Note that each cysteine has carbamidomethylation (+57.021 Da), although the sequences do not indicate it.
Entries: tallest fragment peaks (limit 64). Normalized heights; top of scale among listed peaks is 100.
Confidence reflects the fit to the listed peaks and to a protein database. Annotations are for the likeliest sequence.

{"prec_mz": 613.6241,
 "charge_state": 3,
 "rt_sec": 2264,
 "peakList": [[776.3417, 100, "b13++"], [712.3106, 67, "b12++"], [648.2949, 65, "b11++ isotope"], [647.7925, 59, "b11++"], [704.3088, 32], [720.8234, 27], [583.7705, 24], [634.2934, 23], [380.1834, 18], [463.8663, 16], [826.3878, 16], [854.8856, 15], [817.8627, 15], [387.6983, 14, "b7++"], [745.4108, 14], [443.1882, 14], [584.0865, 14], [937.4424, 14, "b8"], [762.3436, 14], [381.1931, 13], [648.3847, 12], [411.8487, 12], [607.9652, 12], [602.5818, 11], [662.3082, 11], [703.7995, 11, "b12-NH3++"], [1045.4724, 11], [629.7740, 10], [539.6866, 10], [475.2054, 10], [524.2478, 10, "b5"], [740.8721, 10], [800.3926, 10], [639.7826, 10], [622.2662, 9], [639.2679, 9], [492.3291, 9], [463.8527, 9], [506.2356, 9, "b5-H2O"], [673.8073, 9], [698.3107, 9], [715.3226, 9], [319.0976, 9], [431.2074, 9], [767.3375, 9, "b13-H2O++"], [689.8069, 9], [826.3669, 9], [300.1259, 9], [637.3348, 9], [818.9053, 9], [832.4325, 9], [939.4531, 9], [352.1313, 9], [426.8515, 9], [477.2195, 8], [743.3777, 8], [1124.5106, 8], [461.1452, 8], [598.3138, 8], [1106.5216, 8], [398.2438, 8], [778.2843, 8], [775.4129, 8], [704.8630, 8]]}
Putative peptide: HIDSAHLYNNEEQVGL
Probability: 0.80
Alternative assignments: none of these, 0.20

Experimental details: Sample source (organism): Homo sapiens. Sample details: material: esophagogastric junction tissue. Proteins were proteolysed with trypsin. The instrument used was autoflex.